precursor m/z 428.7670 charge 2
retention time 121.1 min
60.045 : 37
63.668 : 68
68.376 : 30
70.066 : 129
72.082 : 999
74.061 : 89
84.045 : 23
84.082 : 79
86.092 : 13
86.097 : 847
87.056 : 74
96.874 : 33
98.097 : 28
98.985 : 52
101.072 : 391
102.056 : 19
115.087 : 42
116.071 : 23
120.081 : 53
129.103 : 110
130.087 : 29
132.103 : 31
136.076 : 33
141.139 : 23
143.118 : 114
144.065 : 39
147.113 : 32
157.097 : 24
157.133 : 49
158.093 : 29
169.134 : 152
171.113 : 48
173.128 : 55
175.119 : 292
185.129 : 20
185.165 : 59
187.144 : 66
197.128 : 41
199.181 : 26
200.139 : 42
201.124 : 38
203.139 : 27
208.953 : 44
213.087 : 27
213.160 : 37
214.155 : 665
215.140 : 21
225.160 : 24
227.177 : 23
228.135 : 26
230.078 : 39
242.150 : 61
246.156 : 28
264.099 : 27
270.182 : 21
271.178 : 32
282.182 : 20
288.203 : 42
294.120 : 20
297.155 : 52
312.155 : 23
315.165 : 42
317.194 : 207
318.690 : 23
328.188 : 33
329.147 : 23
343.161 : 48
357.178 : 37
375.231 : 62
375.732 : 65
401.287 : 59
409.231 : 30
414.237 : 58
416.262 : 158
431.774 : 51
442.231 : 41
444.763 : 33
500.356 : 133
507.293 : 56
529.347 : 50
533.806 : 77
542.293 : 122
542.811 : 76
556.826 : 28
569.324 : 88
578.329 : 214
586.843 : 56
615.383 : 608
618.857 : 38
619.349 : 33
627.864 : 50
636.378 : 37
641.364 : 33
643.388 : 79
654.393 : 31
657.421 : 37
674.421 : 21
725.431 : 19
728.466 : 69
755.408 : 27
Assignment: (+57.02)-AIDVILR (85%) / another sequence or form (15%)
Modified residues: carbamidomethylation on the N-terminus
Elemental formula: C38H69N11O11
Mass error: +1.9 ppm
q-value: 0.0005
Observed mass: 855.519 Da
Annotated peaks: imm(V) = 72.082; imm(L/I) = 86.097; a1 = 101.072; y1-NH3 = 158.093; y1 = 175.119; int(VI-CO) = 185.165; int(IL-CO) = 199.181; int(VI) = 213.160; a2 = 214.155; int(IL) = 227.177; b2 = 242.150; y2-NH3 = 271.178; y2 = 288.203; int(IDV) = 328.188; b3 = 357.178; y3 = 401.287; y4 = 500.356; b5 = 569.324; y5 = 615.383; y6 = 728.466

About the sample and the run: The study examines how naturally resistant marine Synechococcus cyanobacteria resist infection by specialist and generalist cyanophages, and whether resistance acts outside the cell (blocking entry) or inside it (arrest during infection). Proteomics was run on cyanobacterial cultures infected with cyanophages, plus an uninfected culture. Sample details: organism: Synechococcus; treatment: cyanophage infection. Protease: trypsin. Spectra were acquired by HCD fragmentation; the instrument was Q Exactive.